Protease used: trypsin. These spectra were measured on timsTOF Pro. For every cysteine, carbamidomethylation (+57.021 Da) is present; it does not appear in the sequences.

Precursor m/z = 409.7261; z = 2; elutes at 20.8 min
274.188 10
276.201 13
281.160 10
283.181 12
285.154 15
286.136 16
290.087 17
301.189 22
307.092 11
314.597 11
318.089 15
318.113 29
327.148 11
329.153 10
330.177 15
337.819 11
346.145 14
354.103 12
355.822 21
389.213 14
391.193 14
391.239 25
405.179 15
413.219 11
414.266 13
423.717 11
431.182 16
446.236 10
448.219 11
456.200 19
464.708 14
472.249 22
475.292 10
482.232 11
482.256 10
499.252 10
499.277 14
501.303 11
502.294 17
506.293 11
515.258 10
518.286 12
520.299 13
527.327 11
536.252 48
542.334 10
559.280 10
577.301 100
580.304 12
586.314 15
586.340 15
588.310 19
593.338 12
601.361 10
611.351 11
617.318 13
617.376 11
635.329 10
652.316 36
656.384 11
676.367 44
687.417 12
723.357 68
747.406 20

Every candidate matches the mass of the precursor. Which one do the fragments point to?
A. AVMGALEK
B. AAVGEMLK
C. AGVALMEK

Option B: AAVGEMLK. The counts of b and y ions that match are 1 for A, 4 for B and 1 for C.

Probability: 0.98
Fragment matches: {"b4-H2O+": 281.160, "int GEM": 318.113, "y6-NH3++": 330.177, "y3+": 391.239, "y5-H2O+": 559.280, "y5+": 577.301, "y6+": 676.367, "y7+": 747.406}